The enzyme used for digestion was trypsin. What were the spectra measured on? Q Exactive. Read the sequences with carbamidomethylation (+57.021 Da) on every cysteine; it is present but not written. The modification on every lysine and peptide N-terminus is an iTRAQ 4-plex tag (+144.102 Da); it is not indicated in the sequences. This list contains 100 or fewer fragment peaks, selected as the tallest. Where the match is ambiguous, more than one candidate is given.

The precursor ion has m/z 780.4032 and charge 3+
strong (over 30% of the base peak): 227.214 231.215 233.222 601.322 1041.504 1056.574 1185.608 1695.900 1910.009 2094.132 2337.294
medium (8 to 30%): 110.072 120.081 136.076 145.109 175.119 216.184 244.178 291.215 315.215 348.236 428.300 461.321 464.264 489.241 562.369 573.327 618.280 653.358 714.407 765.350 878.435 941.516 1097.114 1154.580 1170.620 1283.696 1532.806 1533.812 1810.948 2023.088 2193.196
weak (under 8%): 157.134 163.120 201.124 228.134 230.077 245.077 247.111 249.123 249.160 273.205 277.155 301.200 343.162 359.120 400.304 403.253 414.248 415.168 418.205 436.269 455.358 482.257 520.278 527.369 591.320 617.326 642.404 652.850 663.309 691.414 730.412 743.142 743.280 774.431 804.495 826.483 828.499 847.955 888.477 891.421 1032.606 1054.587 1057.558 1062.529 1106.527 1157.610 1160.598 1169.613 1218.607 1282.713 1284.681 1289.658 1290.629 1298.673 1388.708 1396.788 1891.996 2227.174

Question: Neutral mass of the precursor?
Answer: 2338.188 Da, the result of (m/z minus 1.00728) times 3.

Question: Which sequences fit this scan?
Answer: GVYHILNDEIYLFEAGGER (0.90)

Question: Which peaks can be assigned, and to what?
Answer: 110.072 is Imm-H, 120.081 is Imm-F, 136.076 is Imm-Y, 145.109 is tag ion, 175.119 is y1, 273.205 is a2, 301.200 is b2, 343.162 is internal LND, 359.120 is internal NDE, 414.248 is b6^2, 418.205 is y4, 436.269 is a3, 464.264 is b3, 489.241 is y5, 520.278 is b8-17^2, 573.327 is a4, 601.322 is b4, 618.280 is y6, 714.407 is b5, 765.350 is y7, 878.435 is y8, 1041.504 is y9, 1056.574 is b8, 1154.580 is y10, 1157.610 is a9, 1185.608 is b9, 1298.673 is b10

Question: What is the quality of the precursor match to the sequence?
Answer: Computed m/z 780.3978, giving +6.9 ppm error.